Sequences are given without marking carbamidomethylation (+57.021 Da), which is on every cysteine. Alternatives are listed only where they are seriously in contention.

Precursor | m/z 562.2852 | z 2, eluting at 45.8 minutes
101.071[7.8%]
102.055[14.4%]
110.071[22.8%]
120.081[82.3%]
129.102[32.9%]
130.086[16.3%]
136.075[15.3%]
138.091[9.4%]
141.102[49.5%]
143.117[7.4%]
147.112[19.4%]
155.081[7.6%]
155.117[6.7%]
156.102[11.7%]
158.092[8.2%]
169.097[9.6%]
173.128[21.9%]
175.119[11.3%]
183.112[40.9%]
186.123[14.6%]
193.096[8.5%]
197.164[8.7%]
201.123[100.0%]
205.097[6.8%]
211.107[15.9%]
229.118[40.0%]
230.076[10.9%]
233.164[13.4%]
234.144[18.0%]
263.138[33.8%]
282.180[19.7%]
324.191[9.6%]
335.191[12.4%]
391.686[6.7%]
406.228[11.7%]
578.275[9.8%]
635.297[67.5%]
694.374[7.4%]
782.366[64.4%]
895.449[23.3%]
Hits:
1. EVIFGGDATSK, 0.99
Chemical formula: C49H78N12O18
Cleavages seen: 8 of 10
Source protein: BMA-LAM-2, isoform d (bma-lam-2, A0A0J9XNX7)
Organism: Brugia malayi
Precursor neutral mass: 1122.556 Da
Interpreted peaks:
mz,ion
201.123,a2
120.081,imm(F)
635.297,y7
782.366,y8
229.118,b2
129.102,y1-H2O
895.449,y9
147.112,y1
234.144,y2
130.086,y1-NH3
211.107,b2-H2O
102.055,a1
335.191,y3
406.228,y4
230.076,internal GGD
578.275,y6
324.191,b3-H2O
205.097,internal FG
391.686,y8^2

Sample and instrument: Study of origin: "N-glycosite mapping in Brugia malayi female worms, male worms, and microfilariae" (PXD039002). The sample was prepared from Brugia malayi. Sample details: material: microfilariae; time: microfilariae; treatment: PNGase F deglycosylation in 18O water; extract: total tryptic peptides (no enrichment). Proteolysis was carried out with trypsin. The instrument was Q Exactive, and the fragmentation method was HCD.